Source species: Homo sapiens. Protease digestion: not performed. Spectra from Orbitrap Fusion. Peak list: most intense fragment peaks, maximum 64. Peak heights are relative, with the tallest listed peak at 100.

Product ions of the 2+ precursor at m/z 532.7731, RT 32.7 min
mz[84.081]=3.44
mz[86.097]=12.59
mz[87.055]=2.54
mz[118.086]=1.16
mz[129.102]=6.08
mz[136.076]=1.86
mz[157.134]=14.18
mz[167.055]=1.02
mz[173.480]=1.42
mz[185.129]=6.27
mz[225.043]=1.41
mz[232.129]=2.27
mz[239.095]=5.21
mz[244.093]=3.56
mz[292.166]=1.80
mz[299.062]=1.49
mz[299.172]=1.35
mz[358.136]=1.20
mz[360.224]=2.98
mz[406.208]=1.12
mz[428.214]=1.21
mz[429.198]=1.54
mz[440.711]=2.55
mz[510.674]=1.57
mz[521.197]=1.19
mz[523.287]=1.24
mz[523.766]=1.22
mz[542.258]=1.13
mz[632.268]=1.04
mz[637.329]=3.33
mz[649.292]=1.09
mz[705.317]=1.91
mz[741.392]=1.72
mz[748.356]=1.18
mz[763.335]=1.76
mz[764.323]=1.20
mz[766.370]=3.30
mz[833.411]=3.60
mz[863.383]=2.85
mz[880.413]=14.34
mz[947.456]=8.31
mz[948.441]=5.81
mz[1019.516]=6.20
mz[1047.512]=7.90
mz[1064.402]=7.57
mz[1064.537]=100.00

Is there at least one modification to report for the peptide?
No.

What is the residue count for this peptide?
Its length is 9 residues.

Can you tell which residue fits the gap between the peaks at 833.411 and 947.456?
The separation is 114.045, consistent with asparagine (N) at residue mass 114.043.

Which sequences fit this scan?
ALNENYKNV 0.99

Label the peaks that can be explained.
1064.537,precursor
880.413,y7
157.134,a2
86.097,imm L/I
947.456,b8
185.129,b2
833.411,b7
84.081,imm K-NH3
637.329,y5
766.370,y6
360.224,y3
863.383,y7-NH3
440.711,y7++
87.055,imm N
232.129,y2
705.317,b6
136.076,imm Y
299.172,b3
523.287,y4
523.766,precursor-H2O++
428.214,b4
358.136,NEN internal
521.197,NENY internal
748.356,y6-H2O
118.086,y1
542.258,b5
406.208,NYK internal

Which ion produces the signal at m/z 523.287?
m/z 523.287, ion y4, the last 4 residues (YKNV), charge 1+.

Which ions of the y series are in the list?
y1, y2, y3, y4, y5, y6 and y7.

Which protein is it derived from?
Breast cancer type 2 susceptibility protein (BRCA2, P51587), residues 823 to 831.

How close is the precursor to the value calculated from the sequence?
Referenced to the computed m/z of 532.7722, the error is +1.7 ppm.